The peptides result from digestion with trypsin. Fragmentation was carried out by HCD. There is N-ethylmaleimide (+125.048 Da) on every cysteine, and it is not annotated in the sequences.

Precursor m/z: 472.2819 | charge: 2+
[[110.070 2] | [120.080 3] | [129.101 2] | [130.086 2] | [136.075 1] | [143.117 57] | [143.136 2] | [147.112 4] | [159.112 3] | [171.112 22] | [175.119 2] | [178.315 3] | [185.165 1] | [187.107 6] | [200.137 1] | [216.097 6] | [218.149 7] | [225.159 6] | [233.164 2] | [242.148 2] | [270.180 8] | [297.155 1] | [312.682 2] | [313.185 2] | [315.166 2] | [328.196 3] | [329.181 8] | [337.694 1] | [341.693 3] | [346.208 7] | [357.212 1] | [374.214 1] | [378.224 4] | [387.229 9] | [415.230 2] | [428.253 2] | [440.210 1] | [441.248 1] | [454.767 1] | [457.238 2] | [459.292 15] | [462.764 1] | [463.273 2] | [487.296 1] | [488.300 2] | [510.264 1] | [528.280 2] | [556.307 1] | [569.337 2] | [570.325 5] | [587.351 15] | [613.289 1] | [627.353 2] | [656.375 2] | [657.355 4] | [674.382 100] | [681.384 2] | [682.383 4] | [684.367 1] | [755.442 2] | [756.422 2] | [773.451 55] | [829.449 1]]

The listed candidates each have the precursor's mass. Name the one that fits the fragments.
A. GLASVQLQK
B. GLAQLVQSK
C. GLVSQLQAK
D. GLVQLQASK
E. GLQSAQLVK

It's C: GLVSQLQAK. The number of matched b and y ions is 8 for A, 5 for B, 12 for C, 7 for D and 5 for E.

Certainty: 99%
Matched peaks: 147.112: y(1), 218.149: y(2), 346.208: y(3), 459.292: y(4), 587.351: y(5), 674.382: y(6), 337.694: y(6)^2+, 773.451: y(7), 387.229: y(7)^2+, 171.112: b(2), 270.180: b(3), 357.212: b(4), 129.101: y(1)-H2O, 130.086: y(1)-NH3, 200.137: y(2)-H2O, 328.196: y(3)-H2O, 329.181: y(3)-NH3, 570.325: y(5)-NH3, 656.375: y(6)-H2O, 657.355: y(6)-NH3, 755.442: y(7)-H2O, 756.422: y(7)-NH3, 378.224: y(7)-H2O^2+, 143.117: a(2), 463.273: prec-H2O^2+, 159.112: int VS-CO, 187.107: int VS, 216.097: int SQ, 242.148: int QL, 297.155: int VSQ-H2O, 313.185: int LQA, 315.166: int VSQ, 441.248: int QLQA, 457.238: int SQLQ